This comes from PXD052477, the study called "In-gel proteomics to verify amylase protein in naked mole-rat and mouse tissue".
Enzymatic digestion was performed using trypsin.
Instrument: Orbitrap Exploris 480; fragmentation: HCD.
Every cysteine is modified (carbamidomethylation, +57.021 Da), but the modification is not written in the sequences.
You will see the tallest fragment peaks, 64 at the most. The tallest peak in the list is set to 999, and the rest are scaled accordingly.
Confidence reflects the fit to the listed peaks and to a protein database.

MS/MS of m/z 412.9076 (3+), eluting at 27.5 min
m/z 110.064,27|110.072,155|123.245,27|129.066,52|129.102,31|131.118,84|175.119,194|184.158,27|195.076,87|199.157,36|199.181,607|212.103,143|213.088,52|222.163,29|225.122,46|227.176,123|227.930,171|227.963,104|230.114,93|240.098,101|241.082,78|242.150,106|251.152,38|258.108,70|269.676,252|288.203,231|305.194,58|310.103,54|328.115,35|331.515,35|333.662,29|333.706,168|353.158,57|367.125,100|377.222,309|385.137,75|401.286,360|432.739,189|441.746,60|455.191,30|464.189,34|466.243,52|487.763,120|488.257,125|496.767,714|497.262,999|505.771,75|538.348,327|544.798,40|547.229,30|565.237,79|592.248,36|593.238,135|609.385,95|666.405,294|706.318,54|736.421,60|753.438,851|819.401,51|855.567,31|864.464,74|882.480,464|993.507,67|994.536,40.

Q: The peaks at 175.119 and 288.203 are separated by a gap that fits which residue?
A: Difference 113.084, in line with leucine or isoleucine (L/I) (residue mass 113.084).

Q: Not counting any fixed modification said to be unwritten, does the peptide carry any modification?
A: None to report.

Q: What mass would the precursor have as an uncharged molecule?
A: Result 1235.701 Da; calc: (m/z − 1.00728) × 3.

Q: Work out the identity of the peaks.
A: 110.072 = imm. H, 129.066 = internal-GA, 175.119 = y1, 199.181 = a2, 227.176 = b2, 230.114 = internal-QE-CO, 240.098 = internal-QE-H2O, 242.150 = internal-IQ, 251.152 = internal-HI, 258.108 = internal-QE, 269.676 = y4(2+), 288.203 = y2, 305.194 = y5(2+), 333.706 = y6(2+), 353.158 = internal-SGAH, 377.222 = y7(2+), 401.286 = y3, 432.739 = y8-H2O(2+), 441.746 = y8(2+), 496.767 = y9-H2O(2+), 497.262 = y9-NH3(2+), 505.771 = y9(2+), 538.348 = y4, 609.385 = y5, 666.405 = y6, 753.438 = y7, 819.401 = b8-NH3, 864.464 = y8-H2O, 882.480 = y8, 993.507 = y9-NH3

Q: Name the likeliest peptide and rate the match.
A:
- IIQESGAHILR: 0.99

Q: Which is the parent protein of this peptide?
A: Aspartate dehydrogenase domain-containing protein (Josephin-2, A0AAX6Q7R2, Heterocephalus glaber), residues 129 to 139; it is shared, with other genes numbering 2.

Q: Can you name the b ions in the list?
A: b2.

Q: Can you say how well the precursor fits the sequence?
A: +1.9 ppm, based on a calculated m/z of 412.9068.